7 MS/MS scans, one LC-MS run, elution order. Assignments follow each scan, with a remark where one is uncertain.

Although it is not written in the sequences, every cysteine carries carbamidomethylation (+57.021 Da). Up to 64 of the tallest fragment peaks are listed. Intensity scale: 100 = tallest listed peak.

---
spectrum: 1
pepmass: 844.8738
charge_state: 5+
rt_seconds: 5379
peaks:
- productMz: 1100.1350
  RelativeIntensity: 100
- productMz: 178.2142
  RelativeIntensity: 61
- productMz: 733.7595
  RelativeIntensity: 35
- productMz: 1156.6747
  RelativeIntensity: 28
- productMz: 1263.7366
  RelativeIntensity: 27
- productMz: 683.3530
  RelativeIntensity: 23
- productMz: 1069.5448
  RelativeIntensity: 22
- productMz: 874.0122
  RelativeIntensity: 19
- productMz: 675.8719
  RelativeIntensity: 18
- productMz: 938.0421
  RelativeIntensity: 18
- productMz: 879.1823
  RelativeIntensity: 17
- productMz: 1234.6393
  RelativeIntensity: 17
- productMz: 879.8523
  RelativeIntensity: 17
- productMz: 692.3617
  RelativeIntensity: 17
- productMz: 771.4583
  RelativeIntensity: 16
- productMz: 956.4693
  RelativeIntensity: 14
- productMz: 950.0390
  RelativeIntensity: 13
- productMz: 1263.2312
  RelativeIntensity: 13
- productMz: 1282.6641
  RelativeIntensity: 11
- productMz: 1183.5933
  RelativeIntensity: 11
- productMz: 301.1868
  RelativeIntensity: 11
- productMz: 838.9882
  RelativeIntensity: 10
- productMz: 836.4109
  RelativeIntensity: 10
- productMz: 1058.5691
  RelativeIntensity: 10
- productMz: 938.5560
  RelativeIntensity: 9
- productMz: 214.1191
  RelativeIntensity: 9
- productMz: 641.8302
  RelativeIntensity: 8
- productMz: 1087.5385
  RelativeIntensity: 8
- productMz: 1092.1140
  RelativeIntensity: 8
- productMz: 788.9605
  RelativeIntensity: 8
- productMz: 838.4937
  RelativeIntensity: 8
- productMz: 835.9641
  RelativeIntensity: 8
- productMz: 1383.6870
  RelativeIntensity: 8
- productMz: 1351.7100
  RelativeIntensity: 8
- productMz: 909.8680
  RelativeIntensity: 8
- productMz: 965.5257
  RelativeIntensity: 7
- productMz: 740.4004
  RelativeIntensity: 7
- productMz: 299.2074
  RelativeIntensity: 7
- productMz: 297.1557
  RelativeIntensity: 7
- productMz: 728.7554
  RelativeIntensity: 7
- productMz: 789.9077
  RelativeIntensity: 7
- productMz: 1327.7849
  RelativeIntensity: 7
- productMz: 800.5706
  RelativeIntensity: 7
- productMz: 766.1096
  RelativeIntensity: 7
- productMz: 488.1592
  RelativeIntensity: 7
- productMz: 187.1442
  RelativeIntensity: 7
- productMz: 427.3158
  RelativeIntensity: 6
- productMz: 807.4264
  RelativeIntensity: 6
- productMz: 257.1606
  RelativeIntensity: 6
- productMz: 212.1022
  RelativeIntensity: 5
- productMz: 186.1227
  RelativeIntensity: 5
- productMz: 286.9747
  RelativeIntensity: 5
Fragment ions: y3 +PGK (301.1868) | y11++ (675.8719) | y13++ +LL (788.9605) | y14++ +V (838.4937) | y15++ +A (874.0122) | y16++ +Q (938.0421) | y19++ +PNI (1100.1350) | y19+++ (733.7595) | y20++ +L (1156.6747) | y20+++ (771.4583) | y23++ +GGV (1263.2312) | b4 (488.1592) | b8 (956.4693) | b9 +L (1069.5448) | b11 +GG (1183.5933) | b12 +V (1282.6641) | b12++ (641.8302) | b13 +T (1383.6870) | b13++ (692.3617) | y2-H2O (186.1227) | b13-H2O++ (683.3530) | int. PN (212.1022) | int. GGV (214.1191) | y14++ 13C (838.9882) | y23++ 13C (1263.7366)
Best hit: NDEELNKLLGGVTIAQGGVLPNIQAVLLPKK(gg)TESHKPGK (prob. 35%) or NDEELNKLLGGVTIAQGGVLPNIQAVLLPKKTESHK(gg)PGK (prob. 30%) or NDEELNKLLGGVTIAQGGVLPNIQAVLLPK(gg)KTESHKPGK (prob. 25%)
Too few site-determining ions to place the modification firmly.

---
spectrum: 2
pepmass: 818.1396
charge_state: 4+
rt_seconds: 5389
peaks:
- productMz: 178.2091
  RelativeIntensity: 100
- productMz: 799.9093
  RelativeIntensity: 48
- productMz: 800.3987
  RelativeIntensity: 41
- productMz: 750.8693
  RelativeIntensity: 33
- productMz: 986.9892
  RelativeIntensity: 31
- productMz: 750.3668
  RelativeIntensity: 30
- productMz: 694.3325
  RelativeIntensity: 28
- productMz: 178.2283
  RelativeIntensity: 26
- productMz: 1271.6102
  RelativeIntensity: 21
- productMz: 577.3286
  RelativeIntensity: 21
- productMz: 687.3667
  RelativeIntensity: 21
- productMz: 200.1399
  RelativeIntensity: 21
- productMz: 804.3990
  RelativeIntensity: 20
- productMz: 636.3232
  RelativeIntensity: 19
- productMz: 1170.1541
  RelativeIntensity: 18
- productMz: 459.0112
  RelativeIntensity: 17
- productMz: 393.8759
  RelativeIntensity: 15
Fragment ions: y4 (577.3286) | y10 (1271.6102) | y10++ (636.3232) | y12++ +LD (750.3668) | y13++ +V (799.9093) | y16++ +M(ox)NL (986.9892) | y12++ 13C (750.8693)
Best hit: IEGCIIGFDEYM(ox)NLVLDDAEEIHSK(gg)TK (prob. 35%) or IEGCIIGFDEYM(ox)NLVLDDAEEIHSKTK(gg) (prob. 25%) or something else (prob. 40%)
Too few site-determining ions to place the modification firmly.

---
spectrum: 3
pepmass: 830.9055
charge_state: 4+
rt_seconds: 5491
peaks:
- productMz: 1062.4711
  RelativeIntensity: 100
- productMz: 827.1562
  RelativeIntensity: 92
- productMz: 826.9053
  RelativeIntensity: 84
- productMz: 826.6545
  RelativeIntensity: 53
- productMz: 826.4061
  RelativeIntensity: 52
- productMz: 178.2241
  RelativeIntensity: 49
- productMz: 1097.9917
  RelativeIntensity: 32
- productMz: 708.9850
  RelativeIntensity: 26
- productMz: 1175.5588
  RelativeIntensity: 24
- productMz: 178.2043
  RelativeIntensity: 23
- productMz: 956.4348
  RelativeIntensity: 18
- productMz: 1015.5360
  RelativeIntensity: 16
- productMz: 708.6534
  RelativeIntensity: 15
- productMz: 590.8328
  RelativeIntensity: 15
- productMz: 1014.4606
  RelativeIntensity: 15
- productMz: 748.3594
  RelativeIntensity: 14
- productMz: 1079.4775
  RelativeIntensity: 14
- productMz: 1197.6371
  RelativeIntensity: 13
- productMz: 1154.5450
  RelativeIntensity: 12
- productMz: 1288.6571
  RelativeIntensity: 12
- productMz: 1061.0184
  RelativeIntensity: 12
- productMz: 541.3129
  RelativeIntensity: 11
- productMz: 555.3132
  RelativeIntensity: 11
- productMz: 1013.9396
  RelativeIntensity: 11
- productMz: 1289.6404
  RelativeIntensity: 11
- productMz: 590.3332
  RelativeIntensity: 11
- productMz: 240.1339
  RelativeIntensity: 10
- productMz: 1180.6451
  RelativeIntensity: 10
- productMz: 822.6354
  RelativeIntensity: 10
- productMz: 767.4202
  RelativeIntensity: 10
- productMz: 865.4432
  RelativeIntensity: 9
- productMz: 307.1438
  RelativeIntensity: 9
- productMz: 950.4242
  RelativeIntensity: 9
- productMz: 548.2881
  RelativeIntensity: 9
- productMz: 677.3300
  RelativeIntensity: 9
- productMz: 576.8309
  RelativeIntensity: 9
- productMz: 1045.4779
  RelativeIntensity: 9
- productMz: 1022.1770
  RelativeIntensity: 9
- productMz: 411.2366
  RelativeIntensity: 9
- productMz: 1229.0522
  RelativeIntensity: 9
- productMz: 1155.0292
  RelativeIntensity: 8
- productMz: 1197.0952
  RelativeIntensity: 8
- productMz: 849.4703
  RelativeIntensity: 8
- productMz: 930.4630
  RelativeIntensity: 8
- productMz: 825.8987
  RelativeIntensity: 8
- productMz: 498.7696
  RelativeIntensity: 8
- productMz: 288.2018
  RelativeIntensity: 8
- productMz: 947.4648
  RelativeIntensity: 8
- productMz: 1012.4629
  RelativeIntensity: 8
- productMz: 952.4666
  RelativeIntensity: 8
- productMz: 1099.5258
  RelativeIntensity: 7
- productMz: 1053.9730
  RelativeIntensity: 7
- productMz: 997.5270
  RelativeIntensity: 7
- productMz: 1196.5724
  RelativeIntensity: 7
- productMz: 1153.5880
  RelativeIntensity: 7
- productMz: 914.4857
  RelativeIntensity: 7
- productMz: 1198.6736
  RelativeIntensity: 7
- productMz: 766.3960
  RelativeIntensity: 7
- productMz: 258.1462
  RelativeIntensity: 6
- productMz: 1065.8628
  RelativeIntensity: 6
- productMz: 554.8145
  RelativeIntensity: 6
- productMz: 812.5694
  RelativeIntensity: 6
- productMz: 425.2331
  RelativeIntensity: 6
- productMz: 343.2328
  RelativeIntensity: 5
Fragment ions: y2 +LR (288.2018) | y4 +ME (548.2881) | y5 +E (677.3300) | y6 +A (748.3594) | y8 +SD (950.4242) | y9 +E (1079.4775) | y15++ (956.4348) | y16++ +D (1013.9396) | y17++ +P (1062.4711) | y17+++ (708.6534) | y18++ +A (1097.9917) | y19++ +L (1154.5450) | b14++ (914.4857) | y17-NH3++ (1053.9730) | b6-NH3 (849.4703) | b6-NH3++ (425.2331) | b7-NH3++ (498.7696) | b8-H2O++ (554.8145) | b8-NH3++ (555.3132) | b9-NH3 (1180.6451) | b9-H2O++ (590.3332) | b9-NH3++ (590.8328) | prec-H2O++++ (826.4061) | prec-NH3++++ (826.6545) | y17+++ 13C (708.9850) | prec-NH3++++ 13C (826.9053) | prec-NH3++++ 13C2 (827.1562)
Best hit: QEK(gg)RPLFLAPDFDRWLDESDAEMELR (prob. 90%)
Mods: a diglycine remnant of ubiquitin on K3
Elemental formula: C146H222N40O47S

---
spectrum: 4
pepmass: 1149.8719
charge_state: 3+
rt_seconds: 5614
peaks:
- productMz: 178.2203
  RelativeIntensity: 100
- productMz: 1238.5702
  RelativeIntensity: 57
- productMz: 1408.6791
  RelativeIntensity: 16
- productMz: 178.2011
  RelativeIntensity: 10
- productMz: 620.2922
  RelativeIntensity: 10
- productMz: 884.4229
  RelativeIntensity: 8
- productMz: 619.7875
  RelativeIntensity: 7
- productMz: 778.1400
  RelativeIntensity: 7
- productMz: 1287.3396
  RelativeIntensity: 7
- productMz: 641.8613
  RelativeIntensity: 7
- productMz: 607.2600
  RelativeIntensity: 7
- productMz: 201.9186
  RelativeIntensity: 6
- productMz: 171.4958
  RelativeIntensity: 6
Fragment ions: y7 (884.4229) | y10 +PEQ (1238.5702) | y10++ (619.7875) | y12 +GI (1408.6791) | y10++ 13C (620.2922)
Best hit: VSDYEM(ox)K(gg)LMDLDVEQLGIPEQEYSCVVK (prob. 30%) or VSDYEMK(gg)LM(ox)DLDVEQLGIPEQEYSCVVK (prob. 30%) or something else (prob. 40%)
Too few site-determining ions to place the modification firmly.

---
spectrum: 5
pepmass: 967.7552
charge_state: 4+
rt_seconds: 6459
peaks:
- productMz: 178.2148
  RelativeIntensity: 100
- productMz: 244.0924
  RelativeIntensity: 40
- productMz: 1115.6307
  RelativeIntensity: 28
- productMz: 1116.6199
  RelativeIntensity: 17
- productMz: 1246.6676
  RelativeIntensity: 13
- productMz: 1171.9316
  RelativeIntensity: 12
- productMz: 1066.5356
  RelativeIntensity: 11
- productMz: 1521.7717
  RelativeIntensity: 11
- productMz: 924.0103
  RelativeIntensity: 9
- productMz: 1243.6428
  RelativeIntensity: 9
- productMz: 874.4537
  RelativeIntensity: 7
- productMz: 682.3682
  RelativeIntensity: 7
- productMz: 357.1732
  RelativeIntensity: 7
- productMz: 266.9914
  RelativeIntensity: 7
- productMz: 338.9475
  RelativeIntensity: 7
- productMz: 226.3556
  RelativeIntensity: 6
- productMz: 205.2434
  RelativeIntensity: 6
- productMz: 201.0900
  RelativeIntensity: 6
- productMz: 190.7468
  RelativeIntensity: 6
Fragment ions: y10 (1115.6307) | y12++ +TM(ox) (682.3682) | y14 +SA (1521.7717) | y17++ +VLL (924.0103) | b2 +DQ (244.0924) | b3 +I (357.1732)
Best hit: DQIYDIFQK(gg)LNSNTQVVLLSATM(ox)PSDVLEVTKK (prob. 60%) or something else (prob. 40%)

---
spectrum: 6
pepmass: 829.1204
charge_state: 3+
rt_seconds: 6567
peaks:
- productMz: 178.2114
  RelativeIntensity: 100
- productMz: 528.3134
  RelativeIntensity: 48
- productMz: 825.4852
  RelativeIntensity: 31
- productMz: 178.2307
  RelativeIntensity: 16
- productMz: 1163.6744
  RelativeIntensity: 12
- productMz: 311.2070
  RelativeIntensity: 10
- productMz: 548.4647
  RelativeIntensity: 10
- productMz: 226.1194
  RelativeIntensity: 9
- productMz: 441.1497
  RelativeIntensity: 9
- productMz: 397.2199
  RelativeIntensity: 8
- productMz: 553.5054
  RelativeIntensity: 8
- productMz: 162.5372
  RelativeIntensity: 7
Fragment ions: y4 (528.3134) | y7 +PSL (825.4852) | y11 (1163.6744) | int. PGA (226.1194) | int. PGK(gg) (397.2199)
Best hit: (pyro)-QILLGPNTGLSGGMPGALPSLPGK(gg)I (prob. 60%) or something else (prob. 40%)

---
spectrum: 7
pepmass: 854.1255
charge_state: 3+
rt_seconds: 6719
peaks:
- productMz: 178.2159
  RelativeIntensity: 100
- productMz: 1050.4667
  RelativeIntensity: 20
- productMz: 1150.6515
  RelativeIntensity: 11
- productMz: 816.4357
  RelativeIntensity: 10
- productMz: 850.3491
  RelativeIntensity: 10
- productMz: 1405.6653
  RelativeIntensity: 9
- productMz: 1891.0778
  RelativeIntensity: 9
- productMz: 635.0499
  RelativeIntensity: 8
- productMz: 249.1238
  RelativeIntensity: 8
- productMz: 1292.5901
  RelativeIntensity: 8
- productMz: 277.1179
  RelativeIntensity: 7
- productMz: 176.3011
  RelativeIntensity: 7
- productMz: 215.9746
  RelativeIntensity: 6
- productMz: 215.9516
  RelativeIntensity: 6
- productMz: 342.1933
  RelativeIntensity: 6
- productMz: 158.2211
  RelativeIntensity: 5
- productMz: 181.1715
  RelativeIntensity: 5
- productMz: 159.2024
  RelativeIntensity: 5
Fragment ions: y8 (850.3491) | y10 +SL (1050.4667) | y11 +K(gg) (1292.5901) | y12 +I (1405.6653) | b2 +EF (277.1179) | b7 (816.4357) | a2 (249.1238)
Best hit: EFIGQQLILIIK(gg)SLDTSEEGGR (prob. 90%)
Mods: a diglycine remnant of ubiquitin on K12
Elemental formula: C112H186N30O38

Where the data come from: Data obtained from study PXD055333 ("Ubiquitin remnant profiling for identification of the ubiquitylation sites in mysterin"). Material from Homo sapiens was analysed. Conditions of this sample: strain: HEK293T; material: cells; genotype: mysterin RING finger mutant (H4014N) overexpression; extract: K-ε-GG ubiquitin remnant peptide enrichment. Enzyme used for proteolysis: trypsin. How were the spectra acquired? On Orbitrap Fusion Lumos, using HCD.